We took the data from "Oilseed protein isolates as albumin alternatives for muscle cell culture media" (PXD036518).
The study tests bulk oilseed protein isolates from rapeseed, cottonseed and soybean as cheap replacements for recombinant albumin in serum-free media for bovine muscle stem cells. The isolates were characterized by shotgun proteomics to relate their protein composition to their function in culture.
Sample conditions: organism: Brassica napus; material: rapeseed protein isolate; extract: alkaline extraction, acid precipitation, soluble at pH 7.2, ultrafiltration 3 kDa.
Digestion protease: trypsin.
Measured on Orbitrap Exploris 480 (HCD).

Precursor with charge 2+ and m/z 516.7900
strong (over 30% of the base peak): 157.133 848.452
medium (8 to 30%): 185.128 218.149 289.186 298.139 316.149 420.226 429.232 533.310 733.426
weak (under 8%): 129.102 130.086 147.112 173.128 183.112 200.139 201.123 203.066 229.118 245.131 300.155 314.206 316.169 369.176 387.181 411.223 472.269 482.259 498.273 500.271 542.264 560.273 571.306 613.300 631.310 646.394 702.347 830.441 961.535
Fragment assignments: 129.102 y1-H2O; 130.086 y1-NH3; 147.112 y1; 157.133 a2; 185.128 b2; 200.139 y2-H2O; 201.123 y2-NH3; 203.066 int. DS; 218.149 y2; 229.118 int. LD; 245.131 int. LM; 289.186 y3; 298.139 int. LDS-H2O; 300.155 b3; 314.206 int. SLL; 316.149 int. LDS; 316.169 int. LMA; 369.176 b4-H2O; 420.226 y4; 429.232 int. LDSL; 472.269 y9-H2O++; 482.259 b5-H2O; 500.271 b5; 533.310 y5; 646.394 y6; 733.426 y7; 830.441 y8-H2O; 848.452 y8; 961.535 y9
Top candidate: ALDSLLMAAK
Conf.: almost certain, 99%
PTMs: none
Calculated monoisotopic mass: 1031.5685 Da
Observed mass: 1031.565 Da